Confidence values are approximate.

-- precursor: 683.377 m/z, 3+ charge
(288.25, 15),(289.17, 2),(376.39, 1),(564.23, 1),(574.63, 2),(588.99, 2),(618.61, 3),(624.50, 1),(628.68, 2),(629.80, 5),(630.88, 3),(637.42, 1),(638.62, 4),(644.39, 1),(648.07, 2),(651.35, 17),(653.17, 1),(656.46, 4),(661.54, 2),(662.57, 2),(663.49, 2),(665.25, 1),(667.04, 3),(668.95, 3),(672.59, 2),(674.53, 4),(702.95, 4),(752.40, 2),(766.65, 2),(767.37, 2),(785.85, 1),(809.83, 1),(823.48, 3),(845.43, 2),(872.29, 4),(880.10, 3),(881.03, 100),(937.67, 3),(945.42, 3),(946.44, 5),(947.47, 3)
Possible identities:
1. [+229.1629]-EASC[+57.0215]IK[+229.1629]QEQIDIR: 99%
Modifications: a TMT 6/10/11-plex tag on the N-terminus, carbamidomethylation on C4 and a TMT 6/10/11-plex tag on K6 | Share of listed intensity explained: 59% | Bond coverage: 7 of 12 | From protein: Tomoregulin-1 (TMEFF1, Q8IYR6) | Observed mass: 2047.109 Da
Peak annotations: y2 = 288.25, b7^2 = 638.62, b8^2 = 702.95, y10^2 = 766.65, b10^2 = 823.48, y12^2 = 845.43, b11^2 = 881.03, b12^2 = 937.67

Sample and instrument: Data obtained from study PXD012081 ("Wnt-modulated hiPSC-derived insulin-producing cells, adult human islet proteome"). The specimen is from Homo sapiens. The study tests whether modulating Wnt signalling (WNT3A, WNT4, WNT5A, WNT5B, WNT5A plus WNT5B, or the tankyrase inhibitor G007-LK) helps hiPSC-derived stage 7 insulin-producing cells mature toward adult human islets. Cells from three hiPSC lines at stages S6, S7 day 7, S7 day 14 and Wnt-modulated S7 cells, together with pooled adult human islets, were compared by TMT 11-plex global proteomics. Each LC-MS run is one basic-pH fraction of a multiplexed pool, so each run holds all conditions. Sample details: run type: fraction series; material: hiPSC-derived pancreatic endocrine cells and adult pancreatic islets (mixed in TMT pool); extract: basic pH reversed-phase peptide fraction. The proteins had been digested by trypsin. Peptides were fragmented with CID and the spectra were recorded on Orbitrap Fusion. Low-resolution MS/MS; allow 0.5 m/z on fragment masses.